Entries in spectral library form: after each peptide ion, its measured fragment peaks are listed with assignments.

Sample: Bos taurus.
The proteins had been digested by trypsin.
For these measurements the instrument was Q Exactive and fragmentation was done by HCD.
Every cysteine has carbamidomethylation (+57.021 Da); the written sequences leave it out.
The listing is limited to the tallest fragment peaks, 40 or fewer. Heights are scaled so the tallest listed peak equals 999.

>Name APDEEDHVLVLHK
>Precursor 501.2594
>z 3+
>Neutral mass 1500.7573
|m/z|relative abundance|label|
|---|---|---|
|141.102|303|a2|
|145.097|380||
|147.113|572|y1|
|169.097|227|b2|
|173.093|320||
|175.119|915||
|185.165|340||
|199.181|462||
|213.033|588||
|228.134|369||
|257.161|726||
|266.160|205|y2-H2O|
|284.171|309|y2|
|284.205|167||
|302.677|165||
|348.135|206||
|362.131|393||
|397.254|181|y3|
|411.668|187||
|471.577|570||
|477.581|999|y12 3+|
|484.291|543||
|496.325|196|y4|
|561.297|195||
|577.318|218||
|600.820|166|y10-H2O 2+|
|604.342|174||
|609.408|562|y5|
|609.831|198|y10 2+|
|618.330|691||
|659.341|283||
|667.338|615|y11 2+|
|708.479|258|y6|
|715.865|356|y12 2+|
|723.258|311|PDEEDH internal|
|746.342|270||
|776.377|175||
|794.286|170|b7|
|1050.513|169||
|1147.570|180||
Probability: 99%